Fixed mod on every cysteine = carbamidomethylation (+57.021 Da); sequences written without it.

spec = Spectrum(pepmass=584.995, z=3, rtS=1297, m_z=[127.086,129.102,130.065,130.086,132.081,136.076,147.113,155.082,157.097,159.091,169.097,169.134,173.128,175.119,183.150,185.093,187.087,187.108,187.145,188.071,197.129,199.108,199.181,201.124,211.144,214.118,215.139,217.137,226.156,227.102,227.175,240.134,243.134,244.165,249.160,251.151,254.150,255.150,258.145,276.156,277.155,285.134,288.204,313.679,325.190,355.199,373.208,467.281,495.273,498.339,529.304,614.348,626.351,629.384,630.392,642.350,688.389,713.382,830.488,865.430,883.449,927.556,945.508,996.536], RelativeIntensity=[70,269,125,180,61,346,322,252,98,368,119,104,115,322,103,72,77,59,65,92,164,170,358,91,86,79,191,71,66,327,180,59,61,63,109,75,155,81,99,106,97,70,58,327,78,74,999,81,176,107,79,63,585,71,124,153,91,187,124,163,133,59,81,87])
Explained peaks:
147.113 → y1 +K
276.156 → y2 +E
373.208 → y3 +P
187.108 → y3++
529.304 → y5 +GV
626.351 → y6 +P
313.679 → y6++
495.273 → b4
642.350 → b5 +F
713.382 → b6 +A
129.102 → y1-H2O
130.086 → y1-NH3
258.145 → y2-H2O
355.199 → y3-H2O
883.449 → b8-H2O
996.536 → b9-H2O
217.137 → a2
467.281 → a4
614.348 → a5
254.150 → int. PGV
Possible peptides: {"MLIHFASTLLPGVPEK": "99%"}
PTMs: none; Calculated monoisotopic mass: 1751.9644 Da; Intensity explained: 43%; Bond coverage: 8 of 15; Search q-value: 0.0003; Measured neutral mass: 1751.963 Da; Order not shown by the fragments: M1-H4, S7-L10, G12-V13

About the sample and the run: Digested with trypsin. Run on Q Exactive, fragmented with HCD.